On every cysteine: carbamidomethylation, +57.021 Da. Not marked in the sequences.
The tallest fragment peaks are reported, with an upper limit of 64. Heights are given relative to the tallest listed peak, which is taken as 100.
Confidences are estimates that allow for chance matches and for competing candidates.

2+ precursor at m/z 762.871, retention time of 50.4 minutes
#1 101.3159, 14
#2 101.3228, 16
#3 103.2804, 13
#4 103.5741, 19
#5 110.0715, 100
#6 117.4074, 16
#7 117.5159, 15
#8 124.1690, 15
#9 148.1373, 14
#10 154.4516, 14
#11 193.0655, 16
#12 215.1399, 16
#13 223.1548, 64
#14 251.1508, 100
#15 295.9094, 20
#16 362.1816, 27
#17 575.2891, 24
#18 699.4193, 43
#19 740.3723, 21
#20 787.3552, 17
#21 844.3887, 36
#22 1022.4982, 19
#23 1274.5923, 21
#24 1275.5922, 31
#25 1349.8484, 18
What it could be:
  HLETTVGPDNQASR, high
PTMs: none
Elemental formula: C62H101N21O24
Theoretical neutral mass: 1523.7328 Da
Measured neutral mass: 1523.727 Da
Fragment assignments: 110.0715 Imm-H, 251.1508 b2, 223.1548 a2, 844.3887 y8, 1275.5922 y12 M+1, 362.1816 b3-H2O, 575.2891 y5, 1274.5923 y12

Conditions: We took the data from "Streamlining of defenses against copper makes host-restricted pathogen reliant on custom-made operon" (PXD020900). The sample comes from Bordetella bronchiseptica. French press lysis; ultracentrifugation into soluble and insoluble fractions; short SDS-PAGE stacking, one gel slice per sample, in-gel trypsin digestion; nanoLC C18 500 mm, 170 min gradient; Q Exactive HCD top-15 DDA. Proteins were proteolysed with trypsin. Acquisition instrument: Q Exactive.